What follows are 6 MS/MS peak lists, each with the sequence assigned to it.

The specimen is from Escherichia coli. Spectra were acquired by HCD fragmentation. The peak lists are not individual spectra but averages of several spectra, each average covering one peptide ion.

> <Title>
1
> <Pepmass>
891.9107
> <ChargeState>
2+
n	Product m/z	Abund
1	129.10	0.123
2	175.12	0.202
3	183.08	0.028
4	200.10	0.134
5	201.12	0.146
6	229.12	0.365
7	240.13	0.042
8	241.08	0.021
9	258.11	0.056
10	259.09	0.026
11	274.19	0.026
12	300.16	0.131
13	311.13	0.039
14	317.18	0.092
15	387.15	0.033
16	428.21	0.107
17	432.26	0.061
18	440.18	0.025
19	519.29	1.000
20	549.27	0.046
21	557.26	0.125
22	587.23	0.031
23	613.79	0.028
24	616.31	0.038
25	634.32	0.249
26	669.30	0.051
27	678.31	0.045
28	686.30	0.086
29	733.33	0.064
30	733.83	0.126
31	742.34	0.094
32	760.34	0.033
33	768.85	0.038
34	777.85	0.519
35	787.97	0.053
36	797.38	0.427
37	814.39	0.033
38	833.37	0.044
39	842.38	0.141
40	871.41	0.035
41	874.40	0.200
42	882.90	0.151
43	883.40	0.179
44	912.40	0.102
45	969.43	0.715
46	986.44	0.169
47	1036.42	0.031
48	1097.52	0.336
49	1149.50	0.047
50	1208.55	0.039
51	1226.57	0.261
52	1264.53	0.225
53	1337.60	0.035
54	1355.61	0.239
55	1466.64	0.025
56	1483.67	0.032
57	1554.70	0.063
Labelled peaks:
y1 +R: 175.12
y2 +V: 274.19
y4 +GT: 432.26
y5 +S: 519.29
y6 +N[+0.9840]: 634.32
y7 +Y: 797.38
y8 +D: 912.40
y9 +G: 969.43
y10 +K: 1097.52
y10++: 549.27
y11 +E: 1226.57
y11++: 613.79
y12 +E: 1355.61
y12++: 678.31
y13 +Q: 1483.67
y13++: 742.34
y14 +A: 1554.70
y14++: 777.85
y15++ +E: 842.38
b2 +VE: 229.12
b3 +A: 300.16
b4 +Q: 428.21
b5 +E: 557.26
b6 +E: 686.30
b7 +K: 814.39
b8 +G: 871.41
b9 +D: 986.44
b10 +Y: 1149.50
b11 +N[+0.9840]: 1264.53
y6-H2O: 616.31
y11-H2O: 1208.55
y12-H2O: 1337.60
y13-NH3: 1466.64
y13-H2O++: 733.33
y13-NH3++: 733.83
y14-H2O++: 768.85
y15-H2O++: 833.37
a2: 201.12
p-H2O++: 882.90
p-NH3++: 883.40
AQ internal: 200.10
EE-H2O internal: 241.08
QE internal: 258.11
EE internal: 259.09
QEE internal: 387.15
Sequences that fit: {"VEAQEEKGDYN[+0.9840]SGTVR": 0.99}
Modified residues: deamidation on N11 | Cleavages seen: 14 of 15 | Taxon: Escherichia coli | Stretches of unproven order: G13-T14

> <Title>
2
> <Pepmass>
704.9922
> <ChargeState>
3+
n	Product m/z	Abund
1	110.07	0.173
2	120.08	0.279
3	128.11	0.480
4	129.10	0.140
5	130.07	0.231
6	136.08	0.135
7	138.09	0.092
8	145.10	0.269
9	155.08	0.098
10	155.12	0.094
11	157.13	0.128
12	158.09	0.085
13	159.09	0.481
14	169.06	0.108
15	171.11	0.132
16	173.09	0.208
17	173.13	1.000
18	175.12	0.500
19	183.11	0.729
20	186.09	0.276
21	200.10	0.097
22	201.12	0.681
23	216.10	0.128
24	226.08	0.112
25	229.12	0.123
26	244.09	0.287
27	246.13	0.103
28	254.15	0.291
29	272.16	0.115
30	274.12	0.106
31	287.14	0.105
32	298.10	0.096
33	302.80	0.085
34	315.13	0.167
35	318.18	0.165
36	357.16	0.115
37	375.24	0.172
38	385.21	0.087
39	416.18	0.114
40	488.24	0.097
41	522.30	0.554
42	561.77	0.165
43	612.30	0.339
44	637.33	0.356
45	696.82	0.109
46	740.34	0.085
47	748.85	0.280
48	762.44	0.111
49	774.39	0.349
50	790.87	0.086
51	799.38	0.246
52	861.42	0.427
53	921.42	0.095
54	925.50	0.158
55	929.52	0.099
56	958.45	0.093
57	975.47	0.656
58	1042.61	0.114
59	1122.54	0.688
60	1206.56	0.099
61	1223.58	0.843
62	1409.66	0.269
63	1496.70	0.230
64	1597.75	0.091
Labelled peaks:
y1 +R: 175.12
y3 +SL: 375.24
y4 +F: 522.30
y5 +D: 637.33
y6 +H: 774.39
y7 +S: 861.42
y8 +N: 975.47
y8++: 488.24
y9 +F: 1122.54
y9++: 561.77
y10 +T: 1223.58
y10++: 612.30
y11 +W: 1409.66
y12 +S: 1496.70
y12++: 748.85
y13 +T: 1597.75
y13++: 799.38
b2 +VT: 201.12
b3 +A: 272.16
y1-NH3: 158.09
y8-NH3: 958.45
y10-NH3: 1206.56
y11-NH3++: 696.82
y12-NH3++: 740.34
b2-H2O: 183.11
b3-H2O: 254.15
a2: 173.13
TA-CO internal: 145.10
TA-H2O internal: 155.08
TA internal: 173.09
SW-CO internal: 246.13
SW internal: 274.12
imm. H: 110.07
imm. F: 120.08
imm. W: 159.09
Sequences that fit: {"VTAN[+0.9840]ETSWTFNSHDFSLR": 0.99}
Modified residues: deamidation on N4 | Cleavages seen: 14 of 17 | Stretches of unproven order: V1-T2, N4-E5, S16-L17

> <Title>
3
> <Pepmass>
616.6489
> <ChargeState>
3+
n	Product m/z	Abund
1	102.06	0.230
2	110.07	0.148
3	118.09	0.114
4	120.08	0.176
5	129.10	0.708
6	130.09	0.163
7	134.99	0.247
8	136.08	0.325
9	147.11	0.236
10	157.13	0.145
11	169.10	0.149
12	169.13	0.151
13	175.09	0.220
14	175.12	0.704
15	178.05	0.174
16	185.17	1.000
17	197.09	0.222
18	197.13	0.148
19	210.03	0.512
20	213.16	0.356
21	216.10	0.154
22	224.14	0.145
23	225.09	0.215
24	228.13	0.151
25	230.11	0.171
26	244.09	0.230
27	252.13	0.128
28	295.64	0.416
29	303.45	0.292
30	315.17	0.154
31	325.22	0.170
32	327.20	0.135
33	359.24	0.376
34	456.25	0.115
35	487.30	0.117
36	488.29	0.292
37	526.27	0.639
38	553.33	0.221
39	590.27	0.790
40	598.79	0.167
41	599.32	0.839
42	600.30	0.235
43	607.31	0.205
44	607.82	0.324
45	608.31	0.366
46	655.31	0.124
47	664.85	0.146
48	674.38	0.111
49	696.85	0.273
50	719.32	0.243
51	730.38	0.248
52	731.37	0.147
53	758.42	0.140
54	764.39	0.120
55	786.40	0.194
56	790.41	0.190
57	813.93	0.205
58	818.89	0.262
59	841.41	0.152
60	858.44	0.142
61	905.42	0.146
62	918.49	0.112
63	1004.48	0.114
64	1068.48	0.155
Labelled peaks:
y1 +R: 175.12
y5: 590.27
y5++: 295.64
y6 +E: 719.32
y8 +SV: 905.42
y9 +Y: 1068.48
y10++ +K: 598.79
y12++ +PV: 696.85
b2 +VI: 213.16
b3 +N: 327.20
b4 +E: 456.25
y5-CH4SO: 526.27
y6-CH4SO: 655.31
y8-CH4SO: 841.41
y9-CH4SO: 1004.48
y12-CH4SO++: 664.85
a2: 185.17
PVK internal: 325.22
PVKY internal: 488.29
PVKYSV internal: 674.38
imm. E: 102.06
imm. Y: 136.08
Sequences that fit: {"VINEPVKYSVEPNGM[+15.9949]R": 0.99}
Modified residues: oxidation on M15 | Cleavages seen: 9 of 15 | Taxon: Escherichia coli | Stretches of unproven order: V1-I2, P5-V6, S9-V10, P12-M15

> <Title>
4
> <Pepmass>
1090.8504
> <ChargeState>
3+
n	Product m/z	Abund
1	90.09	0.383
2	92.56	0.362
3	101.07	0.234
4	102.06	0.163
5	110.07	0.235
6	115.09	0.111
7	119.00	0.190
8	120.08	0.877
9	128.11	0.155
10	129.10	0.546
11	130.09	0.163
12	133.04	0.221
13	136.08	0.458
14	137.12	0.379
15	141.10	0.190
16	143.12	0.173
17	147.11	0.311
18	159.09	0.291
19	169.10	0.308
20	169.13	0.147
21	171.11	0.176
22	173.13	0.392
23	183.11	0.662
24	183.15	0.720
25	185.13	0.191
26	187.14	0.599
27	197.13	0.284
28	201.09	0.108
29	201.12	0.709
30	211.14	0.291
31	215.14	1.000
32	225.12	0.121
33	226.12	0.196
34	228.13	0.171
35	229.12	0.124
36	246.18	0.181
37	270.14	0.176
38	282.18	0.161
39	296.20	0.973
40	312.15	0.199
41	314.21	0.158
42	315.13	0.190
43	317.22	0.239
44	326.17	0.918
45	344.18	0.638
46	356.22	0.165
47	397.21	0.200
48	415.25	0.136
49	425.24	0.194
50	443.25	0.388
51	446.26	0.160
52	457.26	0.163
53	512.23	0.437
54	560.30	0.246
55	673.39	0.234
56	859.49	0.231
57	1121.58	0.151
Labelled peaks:
y1 +K: 147.11
y2 +V: 246.18
y3 +A: 317.22
y4 +E: 446.26
y5 +N: 560.30
y6 +L: 673.39
y8 +SV: 859.49
y10 +FD: 1121.58
b2 +VT: 201.12
b3 +L: 314.21
b4 +E: 443.25
y1-H2O: 129.10
y1-NH3: 130.09
b2-H2O: 183.11
b3-H2O: 296.20
b4-H2O: 425.24
a2: 173.13
a4: 415.25
NEA internal: 315.13
PID internal: 326.17
TLE internal: 344.18
LEL internal: 356.22
PIDA internal: 397.21
TLEL internal: 457.26
PIDAD internal: 512.23
imm. E: 102.06
imm. F: 120.08
imm. C(cam): 133.04
Sequences that fit: {"VTLELSGC[+57.0215]PIDADGFCPMDKFDSVLNEAVK": 0.90}
Modified residues: carbamidomethylation on C8 | Cleavages seen: 11 of 29 | Taxon: Escherichia coli | Stretches of unproven order: V1-T2, L5-K20, F21-D22, S23-V24

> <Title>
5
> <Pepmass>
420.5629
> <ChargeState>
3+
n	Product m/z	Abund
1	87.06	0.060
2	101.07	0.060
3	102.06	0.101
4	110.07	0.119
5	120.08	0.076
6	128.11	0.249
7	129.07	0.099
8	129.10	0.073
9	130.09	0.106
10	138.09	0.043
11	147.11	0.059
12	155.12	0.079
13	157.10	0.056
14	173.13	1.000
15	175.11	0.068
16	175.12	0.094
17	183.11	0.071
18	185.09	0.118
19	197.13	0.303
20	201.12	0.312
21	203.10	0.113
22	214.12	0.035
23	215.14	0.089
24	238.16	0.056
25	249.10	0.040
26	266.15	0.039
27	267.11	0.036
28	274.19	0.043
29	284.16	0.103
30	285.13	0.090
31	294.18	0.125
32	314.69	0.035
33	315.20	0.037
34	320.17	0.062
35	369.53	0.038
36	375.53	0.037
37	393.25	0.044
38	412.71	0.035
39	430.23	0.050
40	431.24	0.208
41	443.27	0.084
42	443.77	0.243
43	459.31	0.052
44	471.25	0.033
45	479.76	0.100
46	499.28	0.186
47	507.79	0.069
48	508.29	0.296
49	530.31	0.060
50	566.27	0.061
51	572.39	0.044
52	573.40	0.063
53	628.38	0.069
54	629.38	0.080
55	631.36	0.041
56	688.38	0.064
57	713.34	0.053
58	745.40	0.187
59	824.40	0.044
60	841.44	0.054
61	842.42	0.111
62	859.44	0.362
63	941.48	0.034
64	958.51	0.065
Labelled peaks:
y1 +K: 147.11
y2 +F: 294.18
y3 +H: 431.24
y4 +V: 530.31
y5 +T: 631.36
y6 +G: 688.38
y7 +G: 745.40
y8 +N: 859.44
y8++: 430.23
y9 +V: 958.51
y9++: 479.76
y9+++: 320.17
b2 +VT: 201.12
y1-H2O: 129.10
y1-NH3: 130.09
y8-H2O: 841.44
y8-NH3: 842.42
y9-NH3: 941.48
y9-NH3++: 471.25
b2-H2O: 183.11
b3-H2O: 284.16
b8-NH3: 713.34
a2: 173.13
TT-CO internal: 175.11
TT-H2O internal: 185.09
TT internal: 203.10
VN internal: 214.12
HF internal: 285.13
imm. N: 87.06
imm. H: 110.07
imm. F: 120.08
Sequences that fit: {"VTTVNGGTVHFK": 0.99}
Modified residues: none | Cleavages seen: 10 of 11 | Stretches of unproven order: V1-T2

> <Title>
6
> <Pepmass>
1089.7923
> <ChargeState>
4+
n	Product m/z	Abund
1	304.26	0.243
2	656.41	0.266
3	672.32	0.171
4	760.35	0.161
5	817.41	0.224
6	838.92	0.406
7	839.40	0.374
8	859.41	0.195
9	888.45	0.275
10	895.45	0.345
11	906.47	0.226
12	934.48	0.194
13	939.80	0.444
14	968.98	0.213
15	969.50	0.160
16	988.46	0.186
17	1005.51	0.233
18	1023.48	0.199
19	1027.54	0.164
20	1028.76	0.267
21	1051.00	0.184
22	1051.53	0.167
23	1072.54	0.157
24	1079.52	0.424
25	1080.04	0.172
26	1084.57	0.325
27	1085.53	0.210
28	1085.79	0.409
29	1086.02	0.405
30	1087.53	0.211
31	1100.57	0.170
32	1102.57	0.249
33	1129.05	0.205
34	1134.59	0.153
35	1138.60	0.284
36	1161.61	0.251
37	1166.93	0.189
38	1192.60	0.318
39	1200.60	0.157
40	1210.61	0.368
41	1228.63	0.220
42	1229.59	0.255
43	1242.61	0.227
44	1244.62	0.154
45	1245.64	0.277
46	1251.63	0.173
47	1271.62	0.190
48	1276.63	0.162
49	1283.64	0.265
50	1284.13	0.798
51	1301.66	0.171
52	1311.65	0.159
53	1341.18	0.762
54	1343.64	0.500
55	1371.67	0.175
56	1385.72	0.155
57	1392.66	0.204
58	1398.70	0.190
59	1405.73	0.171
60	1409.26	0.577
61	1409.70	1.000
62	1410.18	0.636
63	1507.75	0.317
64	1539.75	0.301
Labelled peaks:
y17++: 1079.52
y18++ +V: 1129.05
y19++ +Y: 1210.61
y20++ +F: 1284.13
y22+++ +HL: 939.80
y32+++: 1283.64
b6: 760.35
b7 +V: 859.41
b8 +E: 988.46
b9 +V: 1087.53
b11 +AA: 1229.59
b12 +N: 1343.64
b12++: 672.32
b14 +PV: 1539.75
b15++ +H: 838.92
b16++ +L: 895.45
b17++ +F: 968.98
b24++: 1405.73
y7-H2O: 839.40
b22-NH3++: 1276.63
p-NH3++++: 1085.53
b17++ isotope: 969.50
p-NH3++++ isotope: 1085.79
Sequences that fit: {"VFNFDHVEVAANPVHLFYVLEQQIEREQFPQEQAER": 0.90}
Modified residues: none | Cleavages seen: 14 of 35 | Taxon: Escherichia coli | Stretches of unproven order: V1-F4, D5-H6, P13-V14, L20-I24, E25-R36